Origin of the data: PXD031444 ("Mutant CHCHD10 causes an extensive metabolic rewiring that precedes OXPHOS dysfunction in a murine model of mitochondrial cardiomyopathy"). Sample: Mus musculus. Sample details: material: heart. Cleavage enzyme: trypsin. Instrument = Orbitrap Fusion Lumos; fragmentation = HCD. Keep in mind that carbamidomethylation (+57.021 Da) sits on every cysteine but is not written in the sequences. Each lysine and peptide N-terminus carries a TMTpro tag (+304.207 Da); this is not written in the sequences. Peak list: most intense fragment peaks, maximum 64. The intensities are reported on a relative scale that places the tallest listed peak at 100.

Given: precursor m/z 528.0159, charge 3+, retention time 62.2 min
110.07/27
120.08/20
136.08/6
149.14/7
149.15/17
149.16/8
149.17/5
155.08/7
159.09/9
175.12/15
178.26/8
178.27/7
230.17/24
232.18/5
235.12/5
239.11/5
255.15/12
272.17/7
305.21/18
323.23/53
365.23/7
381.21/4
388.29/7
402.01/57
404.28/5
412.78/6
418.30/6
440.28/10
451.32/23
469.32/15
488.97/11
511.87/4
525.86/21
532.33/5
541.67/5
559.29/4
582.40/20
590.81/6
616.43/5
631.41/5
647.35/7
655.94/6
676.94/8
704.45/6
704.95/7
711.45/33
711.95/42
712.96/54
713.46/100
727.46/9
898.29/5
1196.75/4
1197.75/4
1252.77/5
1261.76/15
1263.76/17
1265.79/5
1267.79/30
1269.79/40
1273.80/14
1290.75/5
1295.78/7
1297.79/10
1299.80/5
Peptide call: SKLILFPR (strong)
Calculated mass: 1581.0263 Da | Precursor error: -0.3 ppm | Matched intensity: 16% | Bond coverage: 6 of 7 | From protein: Large ribosomal subunit protein eL13 (Rpl13, P47963) | Taxon: Mus musculus
Annotation: [(175.12, "y1"), (272.17, "y2"), (532.33, "y4"), (412.78, "b2^2"), (469.32, "b3^2"), (525.86, "b4^2"), (582.40, "b5^2"), (655.94, "b6^2"), (255.15, "y2-NH3"), (120.08, "immonium F"), (305.21, "intact tag")]